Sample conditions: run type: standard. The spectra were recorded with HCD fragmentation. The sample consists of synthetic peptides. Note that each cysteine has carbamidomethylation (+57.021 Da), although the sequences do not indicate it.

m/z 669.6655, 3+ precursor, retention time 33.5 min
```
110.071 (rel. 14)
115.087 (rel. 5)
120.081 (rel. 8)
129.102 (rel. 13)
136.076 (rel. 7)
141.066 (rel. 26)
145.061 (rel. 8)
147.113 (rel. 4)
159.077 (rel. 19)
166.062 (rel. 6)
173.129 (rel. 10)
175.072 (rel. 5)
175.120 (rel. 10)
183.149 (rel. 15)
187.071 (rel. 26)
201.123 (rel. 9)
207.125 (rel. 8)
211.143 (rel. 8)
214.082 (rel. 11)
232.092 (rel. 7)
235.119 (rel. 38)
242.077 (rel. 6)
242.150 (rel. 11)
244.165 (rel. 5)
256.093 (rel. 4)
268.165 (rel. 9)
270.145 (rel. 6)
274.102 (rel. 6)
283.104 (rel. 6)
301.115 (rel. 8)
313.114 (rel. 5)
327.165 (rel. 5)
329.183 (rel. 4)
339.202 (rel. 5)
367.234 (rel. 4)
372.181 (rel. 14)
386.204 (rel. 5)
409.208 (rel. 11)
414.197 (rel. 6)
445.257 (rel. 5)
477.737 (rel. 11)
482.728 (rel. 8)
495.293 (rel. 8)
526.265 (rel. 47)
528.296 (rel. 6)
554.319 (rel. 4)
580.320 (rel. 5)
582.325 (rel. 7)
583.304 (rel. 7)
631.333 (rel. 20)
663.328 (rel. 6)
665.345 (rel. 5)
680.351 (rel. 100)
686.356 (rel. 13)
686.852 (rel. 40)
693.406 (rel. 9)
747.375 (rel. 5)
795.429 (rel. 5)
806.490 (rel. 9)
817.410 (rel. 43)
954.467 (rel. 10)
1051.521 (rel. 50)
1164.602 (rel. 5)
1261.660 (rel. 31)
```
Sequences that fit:
1. ADSGSSLQPLPHHPFNFR 0.99
Modifications: none; Elemental formula: C90H131N27O26; Precursor mass error: -0.6 ppm; Backbone bonds with an ion: 10 of 17; Measured neutral mass: 2005.975 Da; Stretches of unproven order: A1-D2, G4-Q8, F15-F17
Labelled peaks: imm H at 110.071; imm F at 120.081; int SG at 145.061; a2 at 159.077; int SL-CO at 173.129; int SS at 175.072; y1 at 175.120; int PL-CO at 183.149; b2 at 187.071; int SL at 201.123; int PH-CO at 207.125; int PL at 211.143; int SGS-H2O at 214.082; int SGS at 232.092; int PH at 235.119; int LQ at 242.150; b3-H2O at 256.093; b3 at 274.102; b4-H2O at 313.114; int SLQ at 329.183; int LQP at 339.202; int PHH at 372.181; y6(2+) at 409.208; int PLPH at 445.257; y7(2+) at 477.737; y8(2+) at 526.265; y4 at 583.304; y10(2+) at 631.333; y5-NH3 at 663.328; y5 at 680.351; y11-NH3(2+) at 686.852; y6 at 817.410; y7 at 954.467; y8 at 1051.521; y9 at 1164.602; y10 at 1261.660